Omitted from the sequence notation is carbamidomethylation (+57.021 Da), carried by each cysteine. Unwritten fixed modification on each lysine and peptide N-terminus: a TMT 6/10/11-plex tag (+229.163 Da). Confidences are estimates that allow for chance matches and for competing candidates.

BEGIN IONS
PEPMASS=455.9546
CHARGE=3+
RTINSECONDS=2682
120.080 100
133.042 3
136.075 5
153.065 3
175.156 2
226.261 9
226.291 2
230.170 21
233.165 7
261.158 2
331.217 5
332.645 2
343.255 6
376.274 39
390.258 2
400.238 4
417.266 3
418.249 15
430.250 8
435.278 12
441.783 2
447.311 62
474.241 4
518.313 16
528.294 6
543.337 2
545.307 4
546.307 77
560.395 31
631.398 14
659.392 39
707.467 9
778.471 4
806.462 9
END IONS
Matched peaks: 376.274 -> y1, 447.311 -> y2, 560.395 -> y3, 707.467 -> y4, 331.217 -> b1, 418.249 -> b2, 546.307 -> b3, 659.392 -> b4, 806.462 -> b5, 400.238 -> b2-H2O, 528.294 -> b3-H2O, 390.258 -> a2, 518.313 -> a3, 631.398 -> a4, 233.165 -> internal-IF-CO, 261.158 -> internal-IF, 120.080 -> Imm-F, 230.170 -> cleaved tag
Suggested sequence: TSQIFLAK (almost certain)
Modified residues: only the fixed ones; Formula: C58[13C]8H110N12[15N]2O16; Error: -1.0 ppm; Backbone bonds with an ion: 7 of 7; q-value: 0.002; Protein: Microtubule-actin cross-linking factor 1, isoforms 1/2/3/4/5 (MACF1, Q9UPN3); Location: 1487-1494; Species: Homo sapiens; Precursor neutral mass: 1364.842 Da

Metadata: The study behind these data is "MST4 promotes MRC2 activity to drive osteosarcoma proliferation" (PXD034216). The sample analysed here came from Homo sapiens. Experimental condition: strain: SaOS-2; material: osteosarcoma cells; tmt mix: MST4 overexpression and empty vector control, three replicates each. Proteins were digested with trypsin. Fragmentation was carried out by HCD, with Orbitrap Fusion as the instrument.